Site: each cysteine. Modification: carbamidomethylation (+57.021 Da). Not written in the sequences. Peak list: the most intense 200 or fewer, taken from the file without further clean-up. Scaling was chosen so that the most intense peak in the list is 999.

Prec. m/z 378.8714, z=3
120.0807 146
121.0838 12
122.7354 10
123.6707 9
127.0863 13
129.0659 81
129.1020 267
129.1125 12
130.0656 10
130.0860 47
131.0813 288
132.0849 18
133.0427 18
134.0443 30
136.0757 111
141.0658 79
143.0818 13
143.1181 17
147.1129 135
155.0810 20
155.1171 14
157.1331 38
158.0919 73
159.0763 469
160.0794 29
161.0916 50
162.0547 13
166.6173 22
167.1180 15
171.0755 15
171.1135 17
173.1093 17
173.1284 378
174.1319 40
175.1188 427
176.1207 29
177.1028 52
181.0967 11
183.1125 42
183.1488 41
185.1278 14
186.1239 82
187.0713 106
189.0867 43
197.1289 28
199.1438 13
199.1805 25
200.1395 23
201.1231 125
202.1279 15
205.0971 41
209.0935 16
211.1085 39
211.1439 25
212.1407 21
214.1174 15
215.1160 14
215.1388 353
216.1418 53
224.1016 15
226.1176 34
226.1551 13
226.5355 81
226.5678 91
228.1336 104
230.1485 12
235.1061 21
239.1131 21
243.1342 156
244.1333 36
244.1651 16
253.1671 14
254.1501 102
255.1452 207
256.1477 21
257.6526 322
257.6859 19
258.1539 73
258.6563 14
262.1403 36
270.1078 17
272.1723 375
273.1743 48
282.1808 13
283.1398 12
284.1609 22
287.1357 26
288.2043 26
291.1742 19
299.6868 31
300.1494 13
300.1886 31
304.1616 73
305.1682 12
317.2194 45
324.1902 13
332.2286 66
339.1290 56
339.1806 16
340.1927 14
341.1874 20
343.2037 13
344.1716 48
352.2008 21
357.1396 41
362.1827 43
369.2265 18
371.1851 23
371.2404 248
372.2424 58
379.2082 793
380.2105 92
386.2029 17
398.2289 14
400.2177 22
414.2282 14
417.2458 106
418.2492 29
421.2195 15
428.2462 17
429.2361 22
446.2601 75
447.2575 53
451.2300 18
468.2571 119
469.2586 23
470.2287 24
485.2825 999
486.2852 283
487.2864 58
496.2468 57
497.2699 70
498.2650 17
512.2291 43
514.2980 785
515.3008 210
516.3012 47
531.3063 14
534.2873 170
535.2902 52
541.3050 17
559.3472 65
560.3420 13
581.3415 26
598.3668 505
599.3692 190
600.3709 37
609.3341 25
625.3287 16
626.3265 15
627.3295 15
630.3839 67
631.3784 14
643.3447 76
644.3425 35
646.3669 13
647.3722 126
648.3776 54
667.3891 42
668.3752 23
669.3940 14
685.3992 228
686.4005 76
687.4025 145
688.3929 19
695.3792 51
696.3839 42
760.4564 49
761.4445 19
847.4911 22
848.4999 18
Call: DATSIISDGKK (fairly high, 90%)
Modifications: none | Intensity explained: 13% | Protein: Bifunctional NAD(P)H-hydrate repair enzyme (nnrE, H9UCX2) | Protein positions: 420-430
Assigned peaks: 129.1020 y1-H2O; 130.0860 y1-NH3; 147.1129 y1; 159.0763 a2; 160.0794 a2 13C; 166.6173 y3++; 187.0713 b2; 270.1078 b3-H2O; 324.1902 y6++; 332.2286 y3; 357.1396 b4-H2O; 447.2575 y4; 470.2287 b5-H2O; 534.2873 y5; 535.2902 y5 13C; 647.3722 y6; 648.3776 y6 13C; 760.4564 y7; 847.4911 y8; 848.4999 y8 13C
Probably co-isolated: ASLNVPR/2 at m/z 378.72, with 175.1188 y1; 272.1723 y2; 371.2404 y3; 386.2029 b4; 485.2825 y4; 598.3668 y5; 685.3992 y6

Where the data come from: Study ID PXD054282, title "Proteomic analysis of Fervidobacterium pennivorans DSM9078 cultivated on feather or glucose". The sample was taken from Fervidobacterium pennivorans DSM 9078. The sample: strain: DSM 9078; genome: CP003260. Peptides were produced with trypsin as the protease. The data come from Orbitrap Exploris 480.